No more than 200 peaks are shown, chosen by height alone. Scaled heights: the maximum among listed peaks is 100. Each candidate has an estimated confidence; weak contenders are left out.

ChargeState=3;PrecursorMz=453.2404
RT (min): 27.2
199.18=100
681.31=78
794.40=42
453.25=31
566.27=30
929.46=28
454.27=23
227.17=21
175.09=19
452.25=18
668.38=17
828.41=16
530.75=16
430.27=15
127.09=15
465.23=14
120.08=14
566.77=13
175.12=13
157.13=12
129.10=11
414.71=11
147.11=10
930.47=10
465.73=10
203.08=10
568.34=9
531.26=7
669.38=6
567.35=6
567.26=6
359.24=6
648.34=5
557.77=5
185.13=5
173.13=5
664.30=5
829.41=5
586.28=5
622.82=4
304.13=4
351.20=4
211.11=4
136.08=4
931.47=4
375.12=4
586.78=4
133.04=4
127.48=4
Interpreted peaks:
- 175.12: y1 +R
- 359.24: y3 +AL
- 430.27: y4 +A
- 668.38: y6 +TH
- 828.41: y7 +C[+57.0215]
- 414.71: y7++
- 929.46: y8 +T
- 465.23: y8++
- 530.75: y9++ +M
- 566.27: y10++ +A
- 227.17: b2 +II
- 199.18: a2
- 157.13: internal IA-CO
- 175.09: internal AM-CO
- 185.13: internal IA
- 203.08: internal AM
- 304.13: internal AMT
- 133.04: immonium C(cam)
- 465.73: y8++ 13C
- 531.26: y9++ 13C
- 566.77: y10++ 13C
- 669.38: y6 13C
- 930.47: y8 13C
- 931.47: y8 13C2
Putative IDs:
1) IIAMTC[+57.0215]THAALR | 0.99
Formula: C57H100N18O16S2
Intensity explained: 55%
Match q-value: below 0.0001
Source protein: Intron-binding protein aquarius (emb-4, Q9U1Q7)
Protein positions: 1036-1047
Observed mass: 1356.699 Da

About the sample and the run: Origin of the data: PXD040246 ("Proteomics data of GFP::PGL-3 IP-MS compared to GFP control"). The sample originates from Caenorhabditis elegans. Conditions of this sample: material: embryos; treatment: heat stress (26 °C); extract: GFP-Trap immunoprecipitation. Cleavage enzyme: trypsin. Spectra were recorded on Orbitrap Exploris 480 using HCD fragmentation.